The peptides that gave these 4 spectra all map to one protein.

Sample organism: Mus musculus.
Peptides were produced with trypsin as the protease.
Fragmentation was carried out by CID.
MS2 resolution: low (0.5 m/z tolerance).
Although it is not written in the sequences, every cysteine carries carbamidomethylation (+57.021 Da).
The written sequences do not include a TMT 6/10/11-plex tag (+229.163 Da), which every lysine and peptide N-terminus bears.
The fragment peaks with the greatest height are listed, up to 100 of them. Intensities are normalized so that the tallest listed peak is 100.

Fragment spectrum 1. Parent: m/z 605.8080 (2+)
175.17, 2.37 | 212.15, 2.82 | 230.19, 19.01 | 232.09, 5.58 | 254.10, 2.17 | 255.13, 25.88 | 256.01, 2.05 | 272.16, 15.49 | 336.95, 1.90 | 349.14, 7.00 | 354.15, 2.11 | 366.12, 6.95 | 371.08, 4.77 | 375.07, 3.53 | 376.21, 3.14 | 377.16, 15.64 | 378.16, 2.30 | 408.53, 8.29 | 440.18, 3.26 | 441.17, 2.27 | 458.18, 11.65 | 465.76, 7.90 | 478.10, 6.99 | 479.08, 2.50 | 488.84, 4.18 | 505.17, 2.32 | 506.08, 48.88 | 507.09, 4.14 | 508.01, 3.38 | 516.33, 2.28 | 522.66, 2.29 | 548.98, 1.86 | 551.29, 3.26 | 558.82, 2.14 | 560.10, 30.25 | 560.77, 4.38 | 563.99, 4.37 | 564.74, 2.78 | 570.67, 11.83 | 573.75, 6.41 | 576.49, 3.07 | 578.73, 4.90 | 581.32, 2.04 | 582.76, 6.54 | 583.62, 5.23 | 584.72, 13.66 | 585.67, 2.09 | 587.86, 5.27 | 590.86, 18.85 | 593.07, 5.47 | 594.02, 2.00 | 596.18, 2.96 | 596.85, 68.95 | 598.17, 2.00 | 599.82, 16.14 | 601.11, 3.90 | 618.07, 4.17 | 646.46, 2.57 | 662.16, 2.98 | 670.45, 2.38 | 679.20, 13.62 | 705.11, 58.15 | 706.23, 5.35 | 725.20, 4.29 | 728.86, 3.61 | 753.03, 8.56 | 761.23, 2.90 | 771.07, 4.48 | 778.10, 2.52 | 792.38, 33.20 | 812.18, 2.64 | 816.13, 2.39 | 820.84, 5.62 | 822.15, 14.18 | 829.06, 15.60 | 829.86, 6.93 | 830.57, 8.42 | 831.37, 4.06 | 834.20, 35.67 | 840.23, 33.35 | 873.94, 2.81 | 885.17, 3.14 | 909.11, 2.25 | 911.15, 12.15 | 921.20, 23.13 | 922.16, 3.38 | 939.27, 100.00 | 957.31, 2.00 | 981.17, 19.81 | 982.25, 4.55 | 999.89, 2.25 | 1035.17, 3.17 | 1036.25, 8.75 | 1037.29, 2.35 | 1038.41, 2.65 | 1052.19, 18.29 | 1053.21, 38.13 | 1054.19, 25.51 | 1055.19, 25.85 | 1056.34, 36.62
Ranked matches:
* FESCSVPR, 99%
Annotated peaks: {"y2": 272.16, "a1": 349.14, "y3": 371.08, "b1": 377.16, "b1 iso1": 378.16, "y7-H2O²⁺": 408.53, "y4-H2O": 440.18, "y4": 458.18, "a2": 478.10, "b2": 506.08, "b2 iso1": 507.09, "b3": 593.07, "b3 iso1": 594.02, "precursor-H2O²⁺": 596.85, "y5-NH3": 601.11, "y5": 618.07, "y6": 705.11, "y6 iso1": 706.23, "a4": 725.20, "a5": 812.18, "b5-H2O": 822.15, "y7": 834.20, "b5": 840.23, "b6-H2O": 921.20, "b6-H2O iso1": 922.16, "b6": 939.27, "b7": 1036.25, "b7 iso1": 1037.29}

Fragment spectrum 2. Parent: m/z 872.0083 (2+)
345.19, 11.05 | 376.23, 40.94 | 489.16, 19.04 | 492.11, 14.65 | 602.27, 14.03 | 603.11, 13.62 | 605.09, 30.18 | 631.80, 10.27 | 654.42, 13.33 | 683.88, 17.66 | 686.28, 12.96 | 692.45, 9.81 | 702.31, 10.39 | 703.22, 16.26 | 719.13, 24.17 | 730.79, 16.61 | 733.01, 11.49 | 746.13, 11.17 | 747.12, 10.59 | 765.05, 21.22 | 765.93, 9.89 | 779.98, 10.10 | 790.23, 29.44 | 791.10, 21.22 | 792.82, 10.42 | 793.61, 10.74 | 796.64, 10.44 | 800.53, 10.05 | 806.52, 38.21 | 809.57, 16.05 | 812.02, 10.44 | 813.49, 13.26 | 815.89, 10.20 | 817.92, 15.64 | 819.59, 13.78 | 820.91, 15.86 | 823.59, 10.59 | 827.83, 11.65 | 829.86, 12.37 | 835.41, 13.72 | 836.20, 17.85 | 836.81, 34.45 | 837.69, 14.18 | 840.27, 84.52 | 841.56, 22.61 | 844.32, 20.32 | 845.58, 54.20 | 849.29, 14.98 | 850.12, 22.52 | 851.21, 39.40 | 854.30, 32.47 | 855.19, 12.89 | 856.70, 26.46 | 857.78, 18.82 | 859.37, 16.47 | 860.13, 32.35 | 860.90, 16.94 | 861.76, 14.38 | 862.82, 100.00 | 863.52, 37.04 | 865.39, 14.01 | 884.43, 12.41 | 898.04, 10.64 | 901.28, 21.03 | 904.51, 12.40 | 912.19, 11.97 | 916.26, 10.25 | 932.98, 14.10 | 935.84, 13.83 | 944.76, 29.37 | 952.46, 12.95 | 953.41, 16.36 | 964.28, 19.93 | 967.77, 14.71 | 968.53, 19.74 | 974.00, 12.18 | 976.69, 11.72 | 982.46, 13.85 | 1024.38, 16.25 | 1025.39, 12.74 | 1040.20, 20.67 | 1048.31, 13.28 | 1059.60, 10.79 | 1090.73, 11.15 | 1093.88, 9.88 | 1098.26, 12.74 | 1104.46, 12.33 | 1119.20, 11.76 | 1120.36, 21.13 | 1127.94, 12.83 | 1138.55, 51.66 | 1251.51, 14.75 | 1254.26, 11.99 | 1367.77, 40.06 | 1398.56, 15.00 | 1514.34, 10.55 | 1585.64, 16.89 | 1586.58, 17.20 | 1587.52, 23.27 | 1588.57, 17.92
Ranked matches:
* DFLNSFSTLLK, 99%
Annotated peaks: {"b1": 345.19, "y1": 376.23, "y2": 489.16, "b2": 492.11, "y3": 602.27, "b3": 605.09, "y4-NH3": 686.28, "b4-NH3": 702.31, "y4": 703.22, "b4": 719.13, "y5": 790.23, "precursor-H2O²⁺": 862.82, "b6": 953.41, "y7": 1024.38, "y7 iso1": 1025.39, "b7": 1040.20, "y8": 1138.55, "y9": 1251.51, "b10": 1367.77, "y10": 1398.56}

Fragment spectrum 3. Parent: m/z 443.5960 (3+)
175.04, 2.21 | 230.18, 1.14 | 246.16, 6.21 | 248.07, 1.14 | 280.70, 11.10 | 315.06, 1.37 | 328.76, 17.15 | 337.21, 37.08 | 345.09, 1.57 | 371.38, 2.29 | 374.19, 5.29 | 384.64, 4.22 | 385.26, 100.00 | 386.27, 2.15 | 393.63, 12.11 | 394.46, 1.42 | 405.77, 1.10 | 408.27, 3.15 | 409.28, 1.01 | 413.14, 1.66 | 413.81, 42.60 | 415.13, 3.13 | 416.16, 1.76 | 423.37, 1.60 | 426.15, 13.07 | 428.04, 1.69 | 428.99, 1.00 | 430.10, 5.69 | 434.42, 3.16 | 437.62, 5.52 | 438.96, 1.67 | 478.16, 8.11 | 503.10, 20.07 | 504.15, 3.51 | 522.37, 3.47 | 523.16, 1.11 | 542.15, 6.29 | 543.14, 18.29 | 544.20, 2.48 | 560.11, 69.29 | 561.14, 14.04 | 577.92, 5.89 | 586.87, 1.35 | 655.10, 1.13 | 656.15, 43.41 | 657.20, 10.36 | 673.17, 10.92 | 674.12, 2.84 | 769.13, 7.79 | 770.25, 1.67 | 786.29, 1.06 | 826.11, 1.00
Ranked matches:
* DVVLIGEQAR, 99%
Annotated peaks: {"y1": 175.04, "y2": 246.16, "y5²⁺": 280.70, "y6²⁺": 337.21, "y3": 374.19, "b5²⁺": 385.26, "y7²⁺": 393.63, "b6²⁺": 413.81, "b2-H2O": 426.15, "precursor-H2O³⁺": 437.62, "b7²⁺": 478.16, "y4": 503.10, "y4 iso1": 504.15, "b3": 543.14, "b3 iso1": 544.20, "y5": 560.11, "y5 iso1": 561.14, "b9²⁺": 577.92, "b4": 656.15, "b4 iso1": 657.20, "y6": 673.17, "y6 iso1": 674.12}

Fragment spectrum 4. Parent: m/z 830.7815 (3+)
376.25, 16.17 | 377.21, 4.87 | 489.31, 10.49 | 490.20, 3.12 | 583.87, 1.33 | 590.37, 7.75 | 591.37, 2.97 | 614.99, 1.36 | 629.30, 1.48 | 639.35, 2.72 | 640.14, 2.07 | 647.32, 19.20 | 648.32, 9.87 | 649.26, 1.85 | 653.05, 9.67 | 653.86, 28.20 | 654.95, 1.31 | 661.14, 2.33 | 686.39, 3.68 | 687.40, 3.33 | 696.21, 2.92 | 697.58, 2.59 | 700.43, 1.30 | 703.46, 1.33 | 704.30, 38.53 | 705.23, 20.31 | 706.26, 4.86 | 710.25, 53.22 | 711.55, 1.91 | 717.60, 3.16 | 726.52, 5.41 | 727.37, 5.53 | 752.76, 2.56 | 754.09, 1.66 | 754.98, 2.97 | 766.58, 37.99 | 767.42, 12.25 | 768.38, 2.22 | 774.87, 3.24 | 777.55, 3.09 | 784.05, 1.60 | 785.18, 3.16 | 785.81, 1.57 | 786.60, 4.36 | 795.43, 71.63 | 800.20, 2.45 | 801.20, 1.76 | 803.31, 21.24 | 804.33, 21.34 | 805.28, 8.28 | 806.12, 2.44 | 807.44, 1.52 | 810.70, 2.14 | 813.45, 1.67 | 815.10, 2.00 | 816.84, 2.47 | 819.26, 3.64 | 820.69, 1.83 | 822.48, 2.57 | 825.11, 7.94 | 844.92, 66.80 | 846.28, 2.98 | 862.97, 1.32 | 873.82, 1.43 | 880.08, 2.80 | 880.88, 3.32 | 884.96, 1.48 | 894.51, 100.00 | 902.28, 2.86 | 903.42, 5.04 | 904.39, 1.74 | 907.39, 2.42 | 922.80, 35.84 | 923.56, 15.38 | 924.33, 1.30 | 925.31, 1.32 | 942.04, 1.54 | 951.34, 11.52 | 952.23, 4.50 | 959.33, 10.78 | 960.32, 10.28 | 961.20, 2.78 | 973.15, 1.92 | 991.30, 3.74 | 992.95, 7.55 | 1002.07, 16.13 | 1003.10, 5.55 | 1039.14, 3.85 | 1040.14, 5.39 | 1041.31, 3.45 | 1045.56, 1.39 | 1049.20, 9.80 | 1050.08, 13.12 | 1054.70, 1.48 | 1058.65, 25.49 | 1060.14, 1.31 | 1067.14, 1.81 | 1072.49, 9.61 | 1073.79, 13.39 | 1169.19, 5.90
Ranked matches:
* ICYEEDEHILGVVGGTLK, 99%
Annotated peaks: {"y1": 376.25, "y1 iso1": 377.21, "y2": 489.31, "y2 iso1": 490.20, "y3": 590.37, "y3 iso1": 591.37, "y4": 647.32, "y4 iso1": 648.32, "y11-H2O²⁺ or b8²⁺": 653.05, "y5-H2O": 686.39, "y5": 704.30, "y5 iso1": 705.23, "b9²⁺": 710.25, "y12²⁺": 726.52, "b10²⁺": 766.58, "y6": 803.31, "b14²⁺": 922.80, "b15²⁺": 951.34, "y8": 959.33, "b17-H2O²⁺": 1049.20, "y9": 1072.49}

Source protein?
Guanylate cyclase soluble subunit alpha-1 (Gucy1a1, Q9ERL9).

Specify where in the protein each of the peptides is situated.
ICYEEDEHILGVVGGTLK (143-160), DFLNSFSTLLK (161-171), DVVLIGEQAR (411-420), FESCSVPR (607-614).

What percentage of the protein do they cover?
Coverage by residue: 47 of 691 (7%).